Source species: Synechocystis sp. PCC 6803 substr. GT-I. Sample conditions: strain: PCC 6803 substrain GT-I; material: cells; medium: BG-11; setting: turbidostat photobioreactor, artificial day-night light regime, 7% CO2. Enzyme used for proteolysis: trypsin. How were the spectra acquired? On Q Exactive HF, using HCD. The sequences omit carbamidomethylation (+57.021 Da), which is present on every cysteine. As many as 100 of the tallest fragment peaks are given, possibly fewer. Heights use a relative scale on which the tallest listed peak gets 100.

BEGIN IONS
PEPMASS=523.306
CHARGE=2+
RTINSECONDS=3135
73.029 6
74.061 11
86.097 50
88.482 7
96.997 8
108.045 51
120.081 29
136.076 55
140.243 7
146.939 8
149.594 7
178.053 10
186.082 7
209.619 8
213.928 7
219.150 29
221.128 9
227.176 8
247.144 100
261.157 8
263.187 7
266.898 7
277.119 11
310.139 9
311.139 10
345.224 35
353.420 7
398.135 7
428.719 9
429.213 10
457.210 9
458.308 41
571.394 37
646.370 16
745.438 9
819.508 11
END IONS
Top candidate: EPTFLIGLR - very high, 99%
PTMs: none; Calculated mass: 1044.5968 Da; Share of listed intensity explained: 35%; Bonds covered: 4 of 8; Protein match: CRISPR type III-associated protein domain-containing protein (sll7085, Q6ZEB3); Position in protein: 179-187; Precursor neutral mass: 1044.597 Da; Residues whose order the peaks leave open: E1-P2, T3-F4, G7-R9
Interpreted peaks: 345.224: y3; 458.308: y4; 571.394: y5; 819.508: y7; 310.139: b3-H2O; 457.210: b4-H2O; 74.061: imm(T); 86.097: imm(L/I); 120.081: imm(F)